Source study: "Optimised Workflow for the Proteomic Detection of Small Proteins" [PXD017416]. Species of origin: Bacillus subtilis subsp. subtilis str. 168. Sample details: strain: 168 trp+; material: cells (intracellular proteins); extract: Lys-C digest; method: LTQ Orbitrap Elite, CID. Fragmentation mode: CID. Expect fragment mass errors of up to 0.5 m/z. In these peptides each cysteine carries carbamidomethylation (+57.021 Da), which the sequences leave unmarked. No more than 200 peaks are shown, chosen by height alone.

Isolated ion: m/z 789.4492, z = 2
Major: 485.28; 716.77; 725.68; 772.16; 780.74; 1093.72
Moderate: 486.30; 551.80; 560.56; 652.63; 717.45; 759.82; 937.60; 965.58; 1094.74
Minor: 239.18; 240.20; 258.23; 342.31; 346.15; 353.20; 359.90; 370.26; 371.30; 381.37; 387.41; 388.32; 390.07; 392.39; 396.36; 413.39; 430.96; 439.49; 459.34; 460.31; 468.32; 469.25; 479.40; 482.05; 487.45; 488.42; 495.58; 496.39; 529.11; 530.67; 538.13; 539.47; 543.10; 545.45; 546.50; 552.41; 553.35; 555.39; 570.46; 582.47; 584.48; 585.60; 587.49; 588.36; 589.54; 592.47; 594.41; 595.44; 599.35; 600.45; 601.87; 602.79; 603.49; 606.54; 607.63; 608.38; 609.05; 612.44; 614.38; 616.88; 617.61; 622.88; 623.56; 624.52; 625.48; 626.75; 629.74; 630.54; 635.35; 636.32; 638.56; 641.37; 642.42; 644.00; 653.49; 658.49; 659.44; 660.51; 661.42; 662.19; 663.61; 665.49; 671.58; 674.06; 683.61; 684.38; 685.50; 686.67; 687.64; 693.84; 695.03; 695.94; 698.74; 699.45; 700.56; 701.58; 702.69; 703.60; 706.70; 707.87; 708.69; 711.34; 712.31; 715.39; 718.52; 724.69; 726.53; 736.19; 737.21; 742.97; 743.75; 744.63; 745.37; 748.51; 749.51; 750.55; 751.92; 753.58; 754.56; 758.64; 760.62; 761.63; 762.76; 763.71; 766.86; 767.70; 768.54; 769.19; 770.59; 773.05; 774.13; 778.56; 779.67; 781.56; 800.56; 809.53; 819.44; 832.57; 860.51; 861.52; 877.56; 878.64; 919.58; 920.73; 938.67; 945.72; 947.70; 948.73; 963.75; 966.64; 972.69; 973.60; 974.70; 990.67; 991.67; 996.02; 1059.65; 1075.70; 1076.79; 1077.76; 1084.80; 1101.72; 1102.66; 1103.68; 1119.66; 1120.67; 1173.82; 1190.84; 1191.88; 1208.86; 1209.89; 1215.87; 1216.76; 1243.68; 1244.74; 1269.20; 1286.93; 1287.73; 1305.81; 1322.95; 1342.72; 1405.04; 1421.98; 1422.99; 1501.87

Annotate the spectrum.
y4 (459.34) | y8 (937.60) | y9 (1093.72) | b4 (485.28) | b5 (641.37) | b9(2+) (560.56) | b10(2+) (616.88) | b12(2+) (716.77) | y6-NH3 (684.38) | y9-NH3 (1076.79) | b4-NH3 (468.32) | b9-NH3 (1102.66) | precursor-H2O(2+) (780.74) | y4 M+1 (460.31) | b4-NH3 M+1 (469.25) | b4 M+1 (486.30) | b5 M+1 (642.42) | y6-NH3 M+1 (685.50) | y8 M+1 (938.67) | y9-NH3 M+1 (1077.76) | y9 M+1 (1094.74) | b9-NH3 M+1 (1103.68)

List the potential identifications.
* RVNDRHVIEIAQK (very strong)

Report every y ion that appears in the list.
y4, y8 and y9.

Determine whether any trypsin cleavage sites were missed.
Number missed: 2, directly after R1 and R5.